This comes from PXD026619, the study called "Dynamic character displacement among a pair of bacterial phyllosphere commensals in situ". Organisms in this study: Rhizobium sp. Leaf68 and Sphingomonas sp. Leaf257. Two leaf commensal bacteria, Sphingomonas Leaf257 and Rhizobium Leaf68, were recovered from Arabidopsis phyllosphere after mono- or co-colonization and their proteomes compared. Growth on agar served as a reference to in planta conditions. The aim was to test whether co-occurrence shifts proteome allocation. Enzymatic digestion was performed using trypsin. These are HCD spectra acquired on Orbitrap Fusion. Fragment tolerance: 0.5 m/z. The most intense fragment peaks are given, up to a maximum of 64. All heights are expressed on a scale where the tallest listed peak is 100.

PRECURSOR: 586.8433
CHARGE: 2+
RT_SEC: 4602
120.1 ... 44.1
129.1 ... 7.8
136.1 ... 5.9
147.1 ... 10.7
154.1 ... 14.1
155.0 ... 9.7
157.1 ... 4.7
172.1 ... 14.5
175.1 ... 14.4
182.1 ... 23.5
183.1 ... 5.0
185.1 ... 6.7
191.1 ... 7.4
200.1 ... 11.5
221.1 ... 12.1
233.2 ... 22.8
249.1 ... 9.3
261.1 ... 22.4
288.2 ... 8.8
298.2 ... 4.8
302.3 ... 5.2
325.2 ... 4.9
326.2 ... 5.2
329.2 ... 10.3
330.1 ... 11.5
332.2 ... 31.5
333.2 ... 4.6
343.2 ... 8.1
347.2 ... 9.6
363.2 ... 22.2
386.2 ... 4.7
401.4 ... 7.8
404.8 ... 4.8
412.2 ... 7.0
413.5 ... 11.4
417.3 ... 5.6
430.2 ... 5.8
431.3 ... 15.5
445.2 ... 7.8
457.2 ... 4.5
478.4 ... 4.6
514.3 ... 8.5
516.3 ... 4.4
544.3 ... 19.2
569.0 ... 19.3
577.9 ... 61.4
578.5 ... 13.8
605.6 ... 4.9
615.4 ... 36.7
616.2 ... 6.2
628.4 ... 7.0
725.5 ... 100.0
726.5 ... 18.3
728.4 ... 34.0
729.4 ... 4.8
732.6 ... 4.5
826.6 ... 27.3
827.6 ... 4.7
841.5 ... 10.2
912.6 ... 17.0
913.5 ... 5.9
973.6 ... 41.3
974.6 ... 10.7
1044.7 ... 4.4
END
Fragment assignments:
175.1  y1+
288.2  y2+
401.4  y3+
514.3  y4+
628.4  y5+
725.5  y6+
363.2  y6++
826.6  y7+
973.6  y8+
1044.7  y9+
200.1  b2+
347.2  b3+
157.1  y1-H2O+
404.8  y7-H2O++
478.4  y8-H2O++
182.1  b2-H2O+
329.2  b3-H2O+
330.1  b3-NH3+
430.2  b4-H2O+
431.3  b4-NH3+
172.1  a2+
577.9  p-H2O++
120.1  imm F
726.5  y6+ isotope
827.6  y7+ isotope
974.6  y8+ isotope
Likeliest peptide: QAFTPNLILR
Est. probability: 99%
Modified residues: none
Theoretical neutral mass: 1171.6713 Da
Error: +0.6 ppm